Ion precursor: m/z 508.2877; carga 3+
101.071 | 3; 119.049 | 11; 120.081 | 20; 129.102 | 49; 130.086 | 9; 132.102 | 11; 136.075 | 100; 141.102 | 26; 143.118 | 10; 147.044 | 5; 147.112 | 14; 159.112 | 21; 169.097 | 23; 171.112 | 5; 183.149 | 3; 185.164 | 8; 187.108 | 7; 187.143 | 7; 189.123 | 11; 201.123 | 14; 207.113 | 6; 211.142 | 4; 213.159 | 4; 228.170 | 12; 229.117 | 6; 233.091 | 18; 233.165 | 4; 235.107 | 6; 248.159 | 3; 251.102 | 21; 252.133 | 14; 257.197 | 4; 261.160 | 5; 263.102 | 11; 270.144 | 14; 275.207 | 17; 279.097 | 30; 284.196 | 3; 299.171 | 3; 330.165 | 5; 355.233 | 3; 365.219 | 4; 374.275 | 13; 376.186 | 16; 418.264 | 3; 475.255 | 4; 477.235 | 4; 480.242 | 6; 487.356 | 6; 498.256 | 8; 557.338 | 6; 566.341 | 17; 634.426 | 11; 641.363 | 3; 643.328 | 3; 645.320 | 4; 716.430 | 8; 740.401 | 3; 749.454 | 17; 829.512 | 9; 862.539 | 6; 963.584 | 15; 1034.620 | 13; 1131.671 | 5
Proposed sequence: YDLPATIDFIVKK (99%)
Mods: none
Elemental formula: C73H115N15O20
Mass error: -2.0 ppm
Matched intensity: 78%
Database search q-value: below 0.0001
From protein: Gastric triacylglycerol lipase (LIPF, P07098)
Residues: 148-160
Order not shown by the fragments: Y1-D2
Assigned peaks:
120.081 → Imm-F
129.102 → y1-H2O
130.086 → y1-NH3
136.075 → Imm-Y
141.102 → PA-CO internal
147.112 → y1
169.097 → PA internal
183.149 → LP-CO internal
185.164 → IV-CO internal
201.123 → DL-CO internal
211.142 → LP internal
213.159 → IV internal
228.170 → VK internal
229.117 → DL internal
233.165 → FI-CO internal
235.107 → DF-CO internal
251.102 → a2
252.133 → PAT-H2O internal
257.197 → y2-H2O
261.160 → FI internal
263.102 → DF internal
270.144 → PAT internal
275.207 → y2
279.097 → b2
330.165 → TID internal
374.275 → y3
376.186 → IDF internal
475.255 → DFIV internal
477.235 → TIDF internal
487.356 → y4
498.256 → PATID internal
557.338 → y10-H2O 2+
566.341 → y10 2+
634.426 → y5
645.320 → PATIDF internal
749.454 → y6
862.539 → y7
963.584 → y8
1034.620 → y9
1131.671 → y10

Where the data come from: Species in the dataset: Mycobacterium tuberculosis and Homo sapiens. The sample: extract: FASP tryptic digest. The peptides result from digestion with trypsin. Note that the data were acquired on Q Exactive with HCD fragmentation.